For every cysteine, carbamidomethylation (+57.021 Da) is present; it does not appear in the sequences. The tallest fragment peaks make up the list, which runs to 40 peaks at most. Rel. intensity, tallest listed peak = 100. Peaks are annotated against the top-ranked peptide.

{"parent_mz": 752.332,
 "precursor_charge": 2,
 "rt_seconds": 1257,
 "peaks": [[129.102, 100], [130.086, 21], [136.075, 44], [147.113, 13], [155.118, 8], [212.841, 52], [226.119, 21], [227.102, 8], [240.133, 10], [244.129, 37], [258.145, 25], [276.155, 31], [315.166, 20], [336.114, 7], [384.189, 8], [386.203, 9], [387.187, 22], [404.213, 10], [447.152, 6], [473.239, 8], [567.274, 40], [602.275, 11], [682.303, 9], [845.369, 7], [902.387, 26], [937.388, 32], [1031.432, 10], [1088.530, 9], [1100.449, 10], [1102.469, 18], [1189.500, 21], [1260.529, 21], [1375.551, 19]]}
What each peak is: y(1)-H2O+ 129.102, Y immonium 136.075, y(4)+ 567.274, b(2)+ 244.129, b(9)+ 937.388, y(2)+ 276.155, y(7)+ 902.387, y(2)-H2O+ 258.145, y(3)-NH3+ 387.187, y(11)+ 1260.529, b(2)-H2O+ 226.119, y(1)-NH3+ 130.086, y(10)+ 1189.500, b(3)+ 315.166, y(12)+ 1375.551, y(9)+ 1102.469, y(1)+ 147.113, b(6)+ 602.275, y(3)+ 404.213, y(8)+ 1031.432, b(10)+ 1100.449, y(5)+ 682.303, y(3)-H2O+ 386.203, b(4)-H2O+ 384.189, b(2)-NH3+ 227.102, b(5)+ 473.239, y(6)+ 845.369
Potential peptides: {"KDASAEGYDYQEK": "very strong"}
Formula: C64H94N16O26; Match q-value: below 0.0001; Order taken from the database: none

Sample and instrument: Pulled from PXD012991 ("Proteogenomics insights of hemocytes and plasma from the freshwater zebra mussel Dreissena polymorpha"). The biological source of the sample is Dreissena polymorpha. The digesting enzyme was trypsin. Instrument = Q Exactive.